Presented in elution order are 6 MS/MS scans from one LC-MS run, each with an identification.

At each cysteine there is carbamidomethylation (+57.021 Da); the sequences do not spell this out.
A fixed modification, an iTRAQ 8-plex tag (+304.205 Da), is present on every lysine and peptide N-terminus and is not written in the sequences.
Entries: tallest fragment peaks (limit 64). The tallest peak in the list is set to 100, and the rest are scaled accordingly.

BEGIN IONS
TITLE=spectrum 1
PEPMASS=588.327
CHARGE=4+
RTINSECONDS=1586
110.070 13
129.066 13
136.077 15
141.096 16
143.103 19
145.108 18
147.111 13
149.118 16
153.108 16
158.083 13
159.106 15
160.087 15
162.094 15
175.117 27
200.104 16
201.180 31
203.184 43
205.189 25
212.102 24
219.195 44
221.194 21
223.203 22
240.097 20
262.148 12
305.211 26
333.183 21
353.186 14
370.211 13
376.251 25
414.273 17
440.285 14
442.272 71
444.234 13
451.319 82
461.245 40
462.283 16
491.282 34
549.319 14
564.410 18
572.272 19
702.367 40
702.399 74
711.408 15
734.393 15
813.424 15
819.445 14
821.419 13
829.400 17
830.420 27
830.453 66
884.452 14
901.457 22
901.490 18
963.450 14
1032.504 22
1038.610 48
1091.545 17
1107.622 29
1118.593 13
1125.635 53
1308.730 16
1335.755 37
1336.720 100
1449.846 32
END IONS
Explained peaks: 175.117 is y1 +R, 262.148 is y2 +S, 333.183 is y3 +A, 461.245 is y4 +Q, 702.399 is y6 +LQ, 830.453 is y7 +Q, 901.490 is y8 +A, 376.251 is b1 +A, 491.282 is b2 +D, 1038.610 is b4 +KD, 1125.635 is b5 +S, 1336.720 is b7 +PN, 572.272 is y5-NH3, 813.424 is y7-NH3, 884.452 is y8-NH3, 1107.622 is b5-H2O, 1308.730 is a7, 370.211 is internal-QLQ, 305.211 is tag ion
Plausible peptides:
* ADKDSPNLAQLQQASR (confidence 99%)

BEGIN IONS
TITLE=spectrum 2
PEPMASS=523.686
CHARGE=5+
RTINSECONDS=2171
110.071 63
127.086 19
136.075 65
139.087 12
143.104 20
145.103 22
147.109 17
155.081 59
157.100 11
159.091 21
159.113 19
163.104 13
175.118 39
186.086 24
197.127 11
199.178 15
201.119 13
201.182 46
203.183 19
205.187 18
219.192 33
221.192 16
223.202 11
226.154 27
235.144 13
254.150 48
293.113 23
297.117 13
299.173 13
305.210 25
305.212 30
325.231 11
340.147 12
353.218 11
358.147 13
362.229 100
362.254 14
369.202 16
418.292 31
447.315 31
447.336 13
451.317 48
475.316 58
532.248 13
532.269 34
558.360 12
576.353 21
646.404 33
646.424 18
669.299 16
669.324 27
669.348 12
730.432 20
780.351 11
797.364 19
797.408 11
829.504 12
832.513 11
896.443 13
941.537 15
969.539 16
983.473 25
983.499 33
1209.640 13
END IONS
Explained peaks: 175.118 is y1 +R, 369.202 is y3 +GH, 532.269 is y4 +Y, 669.324 is y5 +H, 797.364 is y6 +Q, 896.443 is y7 +V, 983.473 is y8 +S, 1209.640 is y10 +LI, 669.348 is y11(2+) +Q, 362.229 is b1 +G, 475.316 is b2 +L, 576.353 is b3 +T, 730.432 is b5 +PG, 829.504 is b6 +V, 780.351 is y6-NH3, 558.360 is b3-H2O, 447.315 is a2, 254.150 is internal-PGV, 353.218 is internal-PGVV, 358.147 is internal-HYG, 110.071 is imm(H), 136.075 is imm(Y), 305.212 is tag ion
Plausible peptides:
* GLTPGVVYEGQLISVQHYGHR (confidence 99%)

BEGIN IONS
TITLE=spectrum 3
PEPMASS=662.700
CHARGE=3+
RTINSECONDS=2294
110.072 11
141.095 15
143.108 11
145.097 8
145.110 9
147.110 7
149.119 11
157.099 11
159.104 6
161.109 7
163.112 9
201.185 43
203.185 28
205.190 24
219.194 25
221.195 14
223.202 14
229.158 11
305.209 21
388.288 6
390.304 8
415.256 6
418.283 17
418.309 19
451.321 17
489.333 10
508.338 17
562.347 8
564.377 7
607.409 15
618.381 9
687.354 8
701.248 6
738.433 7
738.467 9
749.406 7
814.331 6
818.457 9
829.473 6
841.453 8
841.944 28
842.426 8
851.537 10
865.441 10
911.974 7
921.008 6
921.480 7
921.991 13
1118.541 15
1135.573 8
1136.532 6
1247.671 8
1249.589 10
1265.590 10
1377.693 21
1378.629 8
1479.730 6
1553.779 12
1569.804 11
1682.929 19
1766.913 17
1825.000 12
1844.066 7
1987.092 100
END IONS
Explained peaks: 451.321 is y1 +K, 508.338 is y2 +G, 607.409 is y3 +V, 851.537 is y5 +LM, 489.333 is b2 +LA, 618.381 is b3 +E, 749.406 is b4 +M, 1135.573 is b7 +DRD, 1118.541 is b7-NH3, 390.304 is a1
Plausible peptides:
* LAEMDRDLMVGK (confidence 90%)

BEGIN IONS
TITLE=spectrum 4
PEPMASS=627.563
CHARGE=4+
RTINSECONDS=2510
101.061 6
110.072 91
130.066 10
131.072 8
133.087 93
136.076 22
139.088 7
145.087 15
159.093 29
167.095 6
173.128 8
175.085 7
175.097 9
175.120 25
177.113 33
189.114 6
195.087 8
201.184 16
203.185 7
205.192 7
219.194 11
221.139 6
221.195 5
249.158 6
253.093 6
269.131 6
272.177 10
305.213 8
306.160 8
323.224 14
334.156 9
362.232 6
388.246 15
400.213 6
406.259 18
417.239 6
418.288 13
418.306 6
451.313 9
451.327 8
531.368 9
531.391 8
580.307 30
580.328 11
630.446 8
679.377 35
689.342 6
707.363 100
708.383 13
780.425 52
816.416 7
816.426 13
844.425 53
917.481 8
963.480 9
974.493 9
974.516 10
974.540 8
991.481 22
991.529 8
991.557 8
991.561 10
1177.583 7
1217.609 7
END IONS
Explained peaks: 175.120 is y1 +R, 417.239 is y3 +LE, 580.307 is y4 +Y, 679.377 is y5 +V, 780.425 is y6 +T, 917.481 is y7 +H, 974.516 is y8 +G, 1217.609 is y10 +NE, 406.259 is b1 +T, 707.363 is b3 +WD, 844.425 is b4 +H, 991.481 is b5 +F, 1177.583 is b6 +W, 400.213 is y3-NH3, 816.426 is a4, 195.087 is internal-GH, 253.093 is internal-DH, 306.160 is internal-FW-CO, 334.156 is internal-FW, 110.072 is imm(H), 136.076 is imm(Y), 159.093 is imm(W), 305.213 is tag ion
Plausible peptides:
* TWDHFWLNEGHTVYLER (confidence 99%)

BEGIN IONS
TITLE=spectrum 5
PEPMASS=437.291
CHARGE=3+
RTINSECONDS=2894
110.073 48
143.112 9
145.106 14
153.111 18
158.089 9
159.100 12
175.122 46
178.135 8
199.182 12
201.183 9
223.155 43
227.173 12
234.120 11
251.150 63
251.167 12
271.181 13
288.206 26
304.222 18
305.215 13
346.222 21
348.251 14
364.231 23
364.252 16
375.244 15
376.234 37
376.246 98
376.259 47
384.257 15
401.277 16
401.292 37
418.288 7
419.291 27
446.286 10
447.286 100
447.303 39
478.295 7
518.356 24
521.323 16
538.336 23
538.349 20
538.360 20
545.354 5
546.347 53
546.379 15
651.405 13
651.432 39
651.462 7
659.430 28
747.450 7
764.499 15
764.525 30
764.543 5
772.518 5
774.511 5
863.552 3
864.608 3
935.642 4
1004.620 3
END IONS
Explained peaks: 175.122 is y1 +R, 288.206 is y2 +L, 401.292 is y3 +L, 538.349 is y4 +H, 651.432 is y5 +L, 764.525 is y6 +L, 376.246 is b1 +A, 447.286 is b2 +A, 546.347 is b3 +V, 659.430 is b4 +L, 772.518 is b5 +L, 271.181 is y2-NH3, 384.257 is y3-NH3, 521.323 is y4-NH3, 446.286 is b6-H2O(2+), 348.251 is a1, 419.291 is a2, 518.356 is a3, 223.155 is internal-LH-CO, 251.150 is internal-LH, 110.073 is imm(H), 305.215 is tag ion
Plausible peptides:
* AAVLLHLLR (confidence 99%)

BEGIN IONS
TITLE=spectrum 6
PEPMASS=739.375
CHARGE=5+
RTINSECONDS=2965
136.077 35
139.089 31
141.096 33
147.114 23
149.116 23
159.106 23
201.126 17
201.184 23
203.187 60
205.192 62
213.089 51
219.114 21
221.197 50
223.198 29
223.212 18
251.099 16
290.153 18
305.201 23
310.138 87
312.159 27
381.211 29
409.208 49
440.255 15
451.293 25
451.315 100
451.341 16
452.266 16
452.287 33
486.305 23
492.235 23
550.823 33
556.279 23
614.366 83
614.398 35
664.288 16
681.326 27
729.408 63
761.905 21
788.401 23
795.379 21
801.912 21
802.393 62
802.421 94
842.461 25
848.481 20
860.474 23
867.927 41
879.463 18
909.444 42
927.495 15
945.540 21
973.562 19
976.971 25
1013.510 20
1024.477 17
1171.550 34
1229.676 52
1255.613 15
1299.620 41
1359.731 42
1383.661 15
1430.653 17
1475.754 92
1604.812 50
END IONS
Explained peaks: 451.315 is y1 +K, 614.366 is y2 +Y, 729.408 is y3 +D, 761.905 is y11(2+), 452.287 is b1 +F, 486.305 is b3(2+) +SK, 550.823 is b4(2+) +E, 1229.676 is b5 +E, 1475.754 is b7 +MD, 802.421 is b8(2+) +Q, 867.927 is b9(2+) +M, 976.971 is b11(2+) +FA, 310.138 is internal-PPD, 409.208 is internal-PPDV, 136.077 is imm(Y)
Plausible peptides:
* FSKEEMDQMFAAFPPDVTGNLDYK (confidence 90%)

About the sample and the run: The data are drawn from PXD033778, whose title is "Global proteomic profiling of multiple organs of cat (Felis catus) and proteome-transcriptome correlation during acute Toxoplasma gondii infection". Biological source: Felis catus. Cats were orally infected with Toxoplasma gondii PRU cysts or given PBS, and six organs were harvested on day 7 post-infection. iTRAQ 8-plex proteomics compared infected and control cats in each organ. Sample details: time: 7 days post-infection. Proteins were proteolysed with trypsin. The experiment used TripleTOF 5600 as its mass spectrometer.